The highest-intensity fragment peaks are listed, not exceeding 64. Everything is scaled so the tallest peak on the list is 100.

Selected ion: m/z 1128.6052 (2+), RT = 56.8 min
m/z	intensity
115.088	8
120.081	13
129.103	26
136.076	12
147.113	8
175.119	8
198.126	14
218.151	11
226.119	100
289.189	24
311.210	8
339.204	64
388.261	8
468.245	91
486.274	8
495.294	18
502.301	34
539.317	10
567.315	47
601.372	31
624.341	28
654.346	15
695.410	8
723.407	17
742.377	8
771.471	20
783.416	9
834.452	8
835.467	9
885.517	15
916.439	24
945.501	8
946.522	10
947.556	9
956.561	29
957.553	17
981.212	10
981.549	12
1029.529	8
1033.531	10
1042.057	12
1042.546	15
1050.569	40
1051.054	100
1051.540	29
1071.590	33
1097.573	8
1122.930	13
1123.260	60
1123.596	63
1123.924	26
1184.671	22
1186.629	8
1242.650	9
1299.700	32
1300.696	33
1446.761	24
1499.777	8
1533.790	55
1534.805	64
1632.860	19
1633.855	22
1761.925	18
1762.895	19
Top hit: GVPQIEVSFDIDANGIVNVAAK
P(correct): 99%
PTMs: none
Formula: C100H162N26O33
Precursor mass error: +7.1 ppm
Intensity explained: 57%
Neutral mass: 2255.196 Da
Order not fixed by the main ion series: G1-V2, P3-I5, G15-I16
Peak assignments: 147.11 = y1, 218.15 = y2, 289.19 = y3, 388.26 = y4, 502.30 = y5, 601.37 = y6, 771.47 = y8, 885.52 = y9, 956.56 = y10, 1071.59 = y11, 1184.67 = y12, 1299.70 = y13, 1446.76 = y14, 1533.79 = y15, 1632.86 = y16, 1761.93 = y17, 1050.57 = y20++, 495.29 = b5, 624.34 = b6, 723.41 = b7, 1042.06 = y20-NH3++, 129.10 = a2, 695.41 = a7, 339.20 = internal-PQI, 468.25 = internal-PQIE, 567.32 = internal-PQIEV, 654.35 = internal-PQIEVS, 120.08 = imm F, 1300.70 = y13 iso1, 1534.81 = y15 iso1, 1633.86 = y16 iso1

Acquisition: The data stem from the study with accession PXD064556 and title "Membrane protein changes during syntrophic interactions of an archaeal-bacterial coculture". Species in the dataset: Nitratidesulfovibrio vulgaris str. Hildenborough and Methanococcus maripaludis S2. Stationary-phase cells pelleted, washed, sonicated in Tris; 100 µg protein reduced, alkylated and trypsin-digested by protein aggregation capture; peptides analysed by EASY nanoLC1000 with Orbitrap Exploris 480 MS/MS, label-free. Sample conditions: material: whole cells; medium: CCMA medium, anaerobic, 37 °C; time: stationary phase. The protease here was trypsin. Acquired on Orbitrap Exploris 480 with HCD.